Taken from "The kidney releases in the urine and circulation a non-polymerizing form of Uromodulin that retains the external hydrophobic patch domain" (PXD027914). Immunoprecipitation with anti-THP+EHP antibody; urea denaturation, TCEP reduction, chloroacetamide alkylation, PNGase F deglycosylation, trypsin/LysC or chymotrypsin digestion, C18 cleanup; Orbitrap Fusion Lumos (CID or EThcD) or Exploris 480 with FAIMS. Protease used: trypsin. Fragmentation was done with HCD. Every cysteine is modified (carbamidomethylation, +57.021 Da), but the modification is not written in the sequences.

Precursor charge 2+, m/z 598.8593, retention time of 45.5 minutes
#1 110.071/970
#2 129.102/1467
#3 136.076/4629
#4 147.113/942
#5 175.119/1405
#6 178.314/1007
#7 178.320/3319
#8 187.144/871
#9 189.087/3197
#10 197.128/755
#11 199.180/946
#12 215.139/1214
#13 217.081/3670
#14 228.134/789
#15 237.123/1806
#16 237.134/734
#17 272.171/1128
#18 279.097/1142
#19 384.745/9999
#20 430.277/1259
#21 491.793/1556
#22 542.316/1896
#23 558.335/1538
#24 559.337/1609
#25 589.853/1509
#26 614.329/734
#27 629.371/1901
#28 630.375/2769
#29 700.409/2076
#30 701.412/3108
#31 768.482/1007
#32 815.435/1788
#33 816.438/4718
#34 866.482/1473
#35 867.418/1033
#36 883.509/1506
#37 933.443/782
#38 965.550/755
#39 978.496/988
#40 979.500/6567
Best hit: LTVDGAVIRPR - likely, 75%; alternatively LTVDGAVLRPR - long shot, 25%
I/L variants: identical fragment masses.
Labelled peaks (best match):
y1 +R	175.119
y2 +P	272.171
y7	768.482
y7++	384.745
y8 +D	883.509
y9++ +V	491.793
y10++ +T	542.316
b2 +LT	215.139
y8-NH3	866.482
y9-NH3	965.550
b2-H2O	197.128
a2	187.144
prec-H2O++	589.853
internal-GAV	228.134
Likely interfering peptide: SEYDAAQAALR (2+), giving b2 217.081, y4 430.277, y5 558.335, y6 629.371, y7 700.409, y8 815.435, y9 978.496